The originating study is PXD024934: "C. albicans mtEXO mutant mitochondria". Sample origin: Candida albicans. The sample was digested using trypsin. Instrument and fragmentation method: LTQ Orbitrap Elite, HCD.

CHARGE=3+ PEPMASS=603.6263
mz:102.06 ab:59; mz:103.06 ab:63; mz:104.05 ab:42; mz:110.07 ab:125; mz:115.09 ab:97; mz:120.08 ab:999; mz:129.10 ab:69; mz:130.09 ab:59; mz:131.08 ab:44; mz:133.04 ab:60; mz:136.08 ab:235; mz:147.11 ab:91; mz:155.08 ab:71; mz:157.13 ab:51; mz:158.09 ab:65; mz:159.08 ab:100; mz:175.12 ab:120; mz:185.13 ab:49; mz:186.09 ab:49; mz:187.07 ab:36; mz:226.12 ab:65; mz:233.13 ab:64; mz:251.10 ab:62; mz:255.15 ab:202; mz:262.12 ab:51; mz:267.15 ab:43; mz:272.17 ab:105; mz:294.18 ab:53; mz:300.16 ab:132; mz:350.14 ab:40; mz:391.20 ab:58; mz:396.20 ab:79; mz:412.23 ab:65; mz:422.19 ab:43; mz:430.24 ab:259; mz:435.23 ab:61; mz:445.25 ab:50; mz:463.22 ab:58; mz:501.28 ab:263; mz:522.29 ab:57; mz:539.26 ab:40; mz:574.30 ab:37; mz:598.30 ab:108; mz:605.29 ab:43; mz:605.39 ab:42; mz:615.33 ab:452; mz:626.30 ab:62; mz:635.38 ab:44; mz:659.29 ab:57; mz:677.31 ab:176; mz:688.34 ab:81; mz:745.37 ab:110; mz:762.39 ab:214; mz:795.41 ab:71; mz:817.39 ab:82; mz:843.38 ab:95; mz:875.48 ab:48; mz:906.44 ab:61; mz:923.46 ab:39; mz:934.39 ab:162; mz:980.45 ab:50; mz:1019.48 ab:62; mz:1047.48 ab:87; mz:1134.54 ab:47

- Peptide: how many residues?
  The peptide has 16 residues.

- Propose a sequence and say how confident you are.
  FFTHGSPC(cam)LFNAGTPR [99%]

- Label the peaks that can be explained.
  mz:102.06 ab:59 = ?; mz:103.06 ab:63 = ?; mz:104.05 ab:42 = ?; mz:110.07 ab:125 = immonium H; mz:115.09 ab:97 = ?; mz:120.08 ab:999 = immonium F; mz:129.10 ab:69 = ?; mz:130.09 ab:59 = ?; mz:131.08 ab:44 = internal GT-CO; mz:133.04 ab:60 = immonium C(cam); mz:136.08 ab:235 = ?; mz:147.11 ab:91 = ?; mz:155.08 ab:71 = ?; mz:157.13 ab:51 = ?; mz:158.09 ab:65 = y1-NH3; mz:159.08 ab:100 = internal GT; mz:175.12 ab:120 = y1; mz:185.13 ab:49 = ?; mz:186.09 ab:49 = internal NA; mz:187.07 ab:36 = ?; mz:226.12 ab:65 = ?; mz:233.13 ab:64 = ?; mz:251.10 ab:62 = ?; mz:255.15 ab:202 = y2-NH3; mz:262.12 ab:51 = internal FN; mz:267.15 ab:43 = a2; mz:272.17 ab:105 = y2; mz:294.18 ab:53 = ?; mz:300.16 ab:132 = ?; mz:350.14 ab:40 = ?; mz:391.20 ab:58 = ?; mz:396.20 ab:79 = b3; mz:412.23 ab:65 = y4-H2O; mz:422.19 ab:43 = ?; mz:430.24 ab:259 = y4; mz:435.23 ab:61 = ?; mz:445.25 ab:50 = ?; mz:463.22 ab:58 = ?; mz:501.28 ab:263 = y5; mz:522.29 ab:57 = ?; mz:539.26 ab:40 = ?; mz:574.30 ab:37 = ?; mz:598.30 ab:108 = y6-NH3; mz:605.29 ab:43 = ?; mz:605.39 ab:42 = ?; mz:615.33 ab:452 = y6; mz:626.30 ab:62 = ?; mz:635.38 ab:44 = ?; mz:659.29 ab:57 = b6-H2O; mz:677.31 ab:176 = b6; mz:688.34 ab:81 = ?; mz:745.37 ab:110 = y7-NH3; mz:762.39 ab:214 = y7; mz:795.41 ab:71 = ?; mz:817.39 ab:82 = ?; mz:843.38 ab:95 = ?; mz:875.48 ab:48 = y8; mz:906.44 ab:61 = ?; mz:923.46 ab:39 = ?; mz:934.39 ab:162 = b8; mz:980.45 ab:50 = ?; mz:1019.48 ab:62 = a9; mz:1047.48 ab:87 = b9; mz:1134.54 ab:47 = ?

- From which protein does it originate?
  Ribonucleoside-diphosphate reductase (RNR1, Q5A0N3), residues 197 to 212.